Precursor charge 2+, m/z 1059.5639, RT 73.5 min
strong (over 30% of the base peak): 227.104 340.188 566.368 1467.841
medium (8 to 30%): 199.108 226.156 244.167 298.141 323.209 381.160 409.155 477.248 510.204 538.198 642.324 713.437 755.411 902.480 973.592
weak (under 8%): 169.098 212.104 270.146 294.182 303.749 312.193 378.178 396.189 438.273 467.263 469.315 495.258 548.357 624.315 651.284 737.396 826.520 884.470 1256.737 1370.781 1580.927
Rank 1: C[Pyro-carbamidomethyl]PAPELPGGPSVFIFPPKPK 0.70
Neutral mass: 2117.113 Da
Explained peaks:
| m/z | ion |
|---|---|
| 244.17 | y2+ |
| 469.32 | y4+ |
| 566.37 | y5+ |
| 713.44 | y6+ |
| 826.52 | y7+ |
| 973.59 | y8+ |
| 1256.74 | y11+ |
| 1370.78 | y13+ |
| 1467.84 | y14+ |
| 1580.93 | y15+ |
| 409.16 | b4+ |
| 538.20 | b5+ |
| 651.28 | b6+ |
| 226.16 | y2-H2O+ |
| 381.16 | a4+ |
| 510.20 | a5+ |
| 212.10 | int(PGG) |
| 298.14 | int(APE) |
| 323.21 | int(PPK) |
| 340.19 | int(PEL) |
| 396.19 | int(PGGPS) |
| 495.26 | int(PGGPSV) |

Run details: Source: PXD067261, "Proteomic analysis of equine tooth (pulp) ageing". The sample originates from Equus caballus. The enzyme used for digestion was trypsin. What were the spectra measured on? Q Exactive HF.